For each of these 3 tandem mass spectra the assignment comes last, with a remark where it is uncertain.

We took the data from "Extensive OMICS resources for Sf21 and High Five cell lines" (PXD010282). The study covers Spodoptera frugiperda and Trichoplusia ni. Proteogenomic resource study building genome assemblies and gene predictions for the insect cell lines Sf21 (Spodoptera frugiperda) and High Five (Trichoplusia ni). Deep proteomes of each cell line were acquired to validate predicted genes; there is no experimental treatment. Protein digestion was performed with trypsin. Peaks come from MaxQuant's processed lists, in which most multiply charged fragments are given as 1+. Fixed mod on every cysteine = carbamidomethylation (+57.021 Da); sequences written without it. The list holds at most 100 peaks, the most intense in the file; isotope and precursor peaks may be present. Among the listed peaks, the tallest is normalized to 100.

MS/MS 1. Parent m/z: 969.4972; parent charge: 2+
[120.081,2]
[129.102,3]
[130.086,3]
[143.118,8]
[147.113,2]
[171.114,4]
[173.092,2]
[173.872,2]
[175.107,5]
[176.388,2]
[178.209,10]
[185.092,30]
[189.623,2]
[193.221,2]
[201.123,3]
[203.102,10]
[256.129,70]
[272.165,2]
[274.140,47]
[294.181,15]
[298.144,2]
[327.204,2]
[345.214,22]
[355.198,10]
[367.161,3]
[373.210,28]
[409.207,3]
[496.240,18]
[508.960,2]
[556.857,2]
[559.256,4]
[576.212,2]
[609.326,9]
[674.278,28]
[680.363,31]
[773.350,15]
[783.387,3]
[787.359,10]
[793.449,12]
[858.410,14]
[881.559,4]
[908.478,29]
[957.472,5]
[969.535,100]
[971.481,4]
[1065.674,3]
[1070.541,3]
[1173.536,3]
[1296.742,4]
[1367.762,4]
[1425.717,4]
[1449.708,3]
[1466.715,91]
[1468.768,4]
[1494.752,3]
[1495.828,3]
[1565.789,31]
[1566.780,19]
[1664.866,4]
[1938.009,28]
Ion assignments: immonium F = 120.08, y1-H2O = 129.10, y1-NH3 = 130.09, internal AV-CO = 143.12, y1 = 147.11, internal AV = 171.11, internal TA = 173.09, a2 = 175.11, b2-H2O = 185.09, internal LS = 201.12, b2 = 203.10, b3-H2O = 256.13, b3 = 274.14, y2 = 294.18, a4 = 345.21, b4-H2O = 355.20, b4 = 373.21, y3 = 409.21, y4 = 496.24, y5 = 609.33, y6 = 680.36, y14(2+) = 783.39, y7 = 793.45, y8 = 908.48, b14-NH3 = 1425.72, y13-NH3 = 1449.71, y13 = 1466.72, y14 = 1565.79, y14+i = 1566.78, y15 = 1664.87
Best match: TTAVVN(-nh3)GEFKDIALSDFK [speculative, 35%]

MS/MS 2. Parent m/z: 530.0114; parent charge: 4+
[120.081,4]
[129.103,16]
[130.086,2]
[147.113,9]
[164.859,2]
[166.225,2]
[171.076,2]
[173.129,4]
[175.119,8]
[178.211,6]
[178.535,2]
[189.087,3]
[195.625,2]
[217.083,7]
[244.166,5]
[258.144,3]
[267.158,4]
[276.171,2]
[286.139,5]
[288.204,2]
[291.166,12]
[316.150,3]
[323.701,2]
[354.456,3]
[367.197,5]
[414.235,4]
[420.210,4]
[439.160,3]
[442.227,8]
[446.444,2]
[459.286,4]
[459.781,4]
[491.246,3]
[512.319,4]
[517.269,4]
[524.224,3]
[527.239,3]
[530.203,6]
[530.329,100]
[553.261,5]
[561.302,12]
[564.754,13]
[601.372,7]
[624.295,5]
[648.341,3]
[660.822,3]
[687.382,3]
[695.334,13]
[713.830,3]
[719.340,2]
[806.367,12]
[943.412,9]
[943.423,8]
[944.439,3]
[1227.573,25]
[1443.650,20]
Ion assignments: immonium F = 120.08, y1-H2O = 129.10, y1-NH3 = 130.09, y1 = 147.11, internal SE-CO = 189.09, internal SE = 217.08, b2 = 276.17, internal N(deam)GL = 286.14, y3 = 291.17, internal SEV = 316.15, internal KN(deam)GL = 414.24, y4 = 420.21, y5 = 491.25, y10-H2O(2+) = 527.24, b5 = 561.30, y11(2+) = 564.75, y7 = 719.34, y8 = 806.37, y9 = 943.42, y12 = 1227.57, y14 = 1443.65
Best match: FKN(deam)GLISEVGQHSNNAEGSK [good, 90%]
PTMs: deamidation on N3; Molecular formula: C89H141N27O33; Calculated mass: 2116.0185 Da; Matched intensity: 41%; Stretches of unproven order: F1-K2, N3-L5, S7-E8, G10-Q11, G18-S19

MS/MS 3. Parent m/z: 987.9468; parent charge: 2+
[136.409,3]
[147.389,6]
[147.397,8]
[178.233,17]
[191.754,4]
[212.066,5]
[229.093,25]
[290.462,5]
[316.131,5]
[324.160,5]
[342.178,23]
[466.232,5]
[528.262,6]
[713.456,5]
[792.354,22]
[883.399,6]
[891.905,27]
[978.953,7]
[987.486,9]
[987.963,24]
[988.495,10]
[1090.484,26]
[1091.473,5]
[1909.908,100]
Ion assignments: b2-NH3 = 212.07, b2 = 229.09, b3 = 342.18, y4 = 466.23, b4 = 528.26, y7 = 792.35, y10 = 1090.48
Best match: NNIWELDPSNPDNN(deam)GFK [fair, 80%]